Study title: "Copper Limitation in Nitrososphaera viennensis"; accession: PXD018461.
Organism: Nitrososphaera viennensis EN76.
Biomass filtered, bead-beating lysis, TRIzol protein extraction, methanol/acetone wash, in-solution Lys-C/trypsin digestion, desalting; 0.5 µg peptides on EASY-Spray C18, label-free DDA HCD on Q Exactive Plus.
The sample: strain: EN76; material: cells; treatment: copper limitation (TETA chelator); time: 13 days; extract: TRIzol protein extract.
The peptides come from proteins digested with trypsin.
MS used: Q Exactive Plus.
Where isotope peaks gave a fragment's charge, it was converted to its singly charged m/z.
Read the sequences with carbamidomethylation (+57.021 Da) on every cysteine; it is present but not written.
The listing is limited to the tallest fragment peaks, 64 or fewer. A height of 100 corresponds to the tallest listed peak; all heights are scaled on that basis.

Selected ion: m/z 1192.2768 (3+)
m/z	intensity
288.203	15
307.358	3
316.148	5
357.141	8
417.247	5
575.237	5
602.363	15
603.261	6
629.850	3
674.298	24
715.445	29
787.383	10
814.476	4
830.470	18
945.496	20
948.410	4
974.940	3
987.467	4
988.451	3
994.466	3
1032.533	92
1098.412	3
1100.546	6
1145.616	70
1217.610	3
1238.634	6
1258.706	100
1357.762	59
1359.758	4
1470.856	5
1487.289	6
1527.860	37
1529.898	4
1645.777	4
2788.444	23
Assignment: VESSAEALAEINKMGDTSDVGLVLLSDDIGKEIR
Conf.: almost certain
Modified residues: none
Elemental formula: C151H256N40O57S
Precursor error: +0.1 ppm
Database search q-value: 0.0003
Protein: Archaeal A1A0-type ATP synthase, subunit F (atpF, A0A060HNI0)
Protein positions: 25-58
Labelled peaks: 1258.706 -> y11, 1032.533 -> y9, 1145.616 -> y10, 1357.762 -> y12, 1527.860 -> y14, 715.445 -> y6, 674.298 -> b7, 2788.444 -> y26, 945.496 -> y8, 830.470 -> y7, 288.203 -> y2, 602.363 -> y5, 787.383 -> b8, 1100.546 -> b11, 603.261 -> b6, 1470.856 -> y13, 316.148 -> b3, 417.247 -> y3, 1645.777 -> b16, 987.467 -> b10, 629.850 -> y11^2, 974.940 -> b19^2